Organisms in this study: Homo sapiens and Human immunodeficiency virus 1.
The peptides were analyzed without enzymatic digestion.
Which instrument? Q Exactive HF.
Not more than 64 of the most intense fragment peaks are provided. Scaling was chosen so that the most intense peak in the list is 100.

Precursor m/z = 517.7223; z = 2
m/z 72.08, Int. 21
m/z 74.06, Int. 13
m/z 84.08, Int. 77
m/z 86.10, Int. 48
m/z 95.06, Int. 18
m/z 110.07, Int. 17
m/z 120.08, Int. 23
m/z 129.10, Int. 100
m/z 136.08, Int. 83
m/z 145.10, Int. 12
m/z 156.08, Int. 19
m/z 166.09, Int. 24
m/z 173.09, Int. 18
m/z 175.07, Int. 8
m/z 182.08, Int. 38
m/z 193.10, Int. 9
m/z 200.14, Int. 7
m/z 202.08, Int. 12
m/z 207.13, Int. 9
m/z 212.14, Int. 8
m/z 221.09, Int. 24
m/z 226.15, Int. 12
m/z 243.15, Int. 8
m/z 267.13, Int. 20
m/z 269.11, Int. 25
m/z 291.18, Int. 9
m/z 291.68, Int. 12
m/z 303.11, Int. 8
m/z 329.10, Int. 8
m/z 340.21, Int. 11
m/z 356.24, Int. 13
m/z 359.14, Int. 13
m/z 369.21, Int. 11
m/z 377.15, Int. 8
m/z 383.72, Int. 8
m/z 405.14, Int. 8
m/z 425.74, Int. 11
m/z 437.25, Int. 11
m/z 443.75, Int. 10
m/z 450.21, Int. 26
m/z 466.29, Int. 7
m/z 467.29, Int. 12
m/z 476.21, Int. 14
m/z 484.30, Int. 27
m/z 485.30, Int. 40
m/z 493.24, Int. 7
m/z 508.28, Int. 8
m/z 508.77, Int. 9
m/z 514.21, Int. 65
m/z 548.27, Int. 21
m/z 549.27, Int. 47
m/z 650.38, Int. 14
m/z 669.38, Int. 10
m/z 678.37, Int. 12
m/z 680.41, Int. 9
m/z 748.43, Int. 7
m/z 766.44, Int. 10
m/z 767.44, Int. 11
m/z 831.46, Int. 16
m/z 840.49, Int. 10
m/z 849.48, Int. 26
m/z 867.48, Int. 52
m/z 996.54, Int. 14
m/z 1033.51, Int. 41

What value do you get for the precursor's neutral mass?
Result 1033.430 Da; calc: (m/z − 1.00728) × 2.

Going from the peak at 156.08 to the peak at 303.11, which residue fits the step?
The peaks are 147.03 apart, matching methionine (M) with oxidation with residue mass 147.04.

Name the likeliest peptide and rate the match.
YGSNVPNM(+15.99)H - firm

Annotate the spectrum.
immonium V (72.08), immonium H (110.07), immonium Y (136.08), y1+ (156.08), a2+ (193.10), b2+ (221.09), y2+ (303.11), b4-NH3+ (405.14), y4-CH4SO+ (450.21), y4+ (514.21), y5-CH4SO+ (549.27)

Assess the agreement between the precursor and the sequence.
From the calculated m/z, 517.7216, an error of +1.3 ppm follows.

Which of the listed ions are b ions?
b2.

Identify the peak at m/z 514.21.
m/z 514.21, ion y4+, the last 4 residues (PNMH), charge 1+.